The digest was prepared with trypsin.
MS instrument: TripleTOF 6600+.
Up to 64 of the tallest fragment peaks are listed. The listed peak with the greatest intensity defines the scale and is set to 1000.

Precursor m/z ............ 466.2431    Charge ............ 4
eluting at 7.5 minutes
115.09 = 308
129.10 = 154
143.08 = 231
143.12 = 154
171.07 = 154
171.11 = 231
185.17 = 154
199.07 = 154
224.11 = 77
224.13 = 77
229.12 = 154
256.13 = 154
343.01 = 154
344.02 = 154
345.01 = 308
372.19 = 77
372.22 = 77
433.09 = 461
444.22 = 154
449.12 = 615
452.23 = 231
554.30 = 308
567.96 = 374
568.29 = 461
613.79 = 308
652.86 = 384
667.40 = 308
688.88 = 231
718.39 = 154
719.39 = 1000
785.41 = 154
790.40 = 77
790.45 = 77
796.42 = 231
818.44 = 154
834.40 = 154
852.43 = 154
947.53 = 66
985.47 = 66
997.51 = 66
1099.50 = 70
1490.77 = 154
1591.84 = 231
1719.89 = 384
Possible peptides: {"AAQTDAAGTKLDDKEISK": "fairly confident"}
Monoisotopic mass: 1860.9429 Da
Precursor mass error: +0.2 ppm
Explained intensity: 32%
Backbone bonds with an ion: 5 of 17
Identified fragments: 115.09 a2, 129.10 y1-H2O, 143.08 b2, 372.19 b4, 652.86 y12++, 719.39 y6, 796.42 y15++, 1490.77 y14, 1591.84 y15, 1719.89 y16